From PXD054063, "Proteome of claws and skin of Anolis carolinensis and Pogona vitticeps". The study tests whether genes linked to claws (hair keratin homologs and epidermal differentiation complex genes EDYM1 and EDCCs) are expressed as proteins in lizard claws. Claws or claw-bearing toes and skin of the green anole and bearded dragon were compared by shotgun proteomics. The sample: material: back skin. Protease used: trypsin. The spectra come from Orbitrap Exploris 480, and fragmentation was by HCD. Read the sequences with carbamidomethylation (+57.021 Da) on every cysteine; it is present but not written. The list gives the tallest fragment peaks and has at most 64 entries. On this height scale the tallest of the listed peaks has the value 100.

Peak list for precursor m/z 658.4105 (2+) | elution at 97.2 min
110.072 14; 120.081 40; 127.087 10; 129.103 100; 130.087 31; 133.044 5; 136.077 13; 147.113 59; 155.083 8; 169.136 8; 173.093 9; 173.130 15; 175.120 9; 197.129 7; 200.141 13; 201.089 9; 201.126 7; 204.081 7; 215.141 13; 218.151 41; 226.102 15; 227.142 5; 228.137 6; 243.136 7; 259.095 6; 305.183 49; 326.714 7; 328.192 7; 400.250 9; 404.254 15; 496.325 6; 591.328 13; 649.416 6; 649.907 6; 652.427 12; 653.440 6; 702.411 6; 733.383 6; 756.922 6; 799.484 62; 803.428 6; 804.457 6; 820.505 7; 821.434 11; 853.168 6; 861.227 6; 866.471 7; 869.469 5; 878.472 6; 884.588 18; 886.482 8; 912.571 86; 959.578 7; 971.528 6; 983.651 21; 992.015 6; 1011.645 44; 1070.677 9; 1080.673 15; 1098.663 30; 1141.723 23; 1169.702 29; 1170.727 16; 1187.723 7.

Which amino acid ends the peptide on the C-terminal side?
Lysine, symbol K.

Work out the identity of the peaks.
147.11 y(1), 218.15 y(2), 305.18 y(3), 404.25 y(4), 820.51 y(8), 227.14 b(2), 496.33 b(4), 652.43 b(6), 326.71 b(6)++, 799.48 b(7), 400.25 b(7)++, 912.57 b(8), 1011.65 b(9), 1098.66 b(10), 1169.70 b(11), 129.10 y(1)-H2O, 130.09 y(1)-NH3, 200.14 y(2)-H2O, 201.13 y(2)-NH3, 959.58 y(9)-NH3, 1080.67 b(10)-H2O, 983.65 a(9), 1070.68 a(10), 649.42 p-H2O++, 649.91 p-NH3++, 120.08 imm. F

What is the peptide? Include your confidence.
1. (+42.01)-ALLRGVFIVSAK 0.99

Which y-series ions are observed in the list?
y1, y2, y3, y4 and y8.

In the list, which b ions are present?
b2, b4, b6, b7, b8, b9, b10 and b11.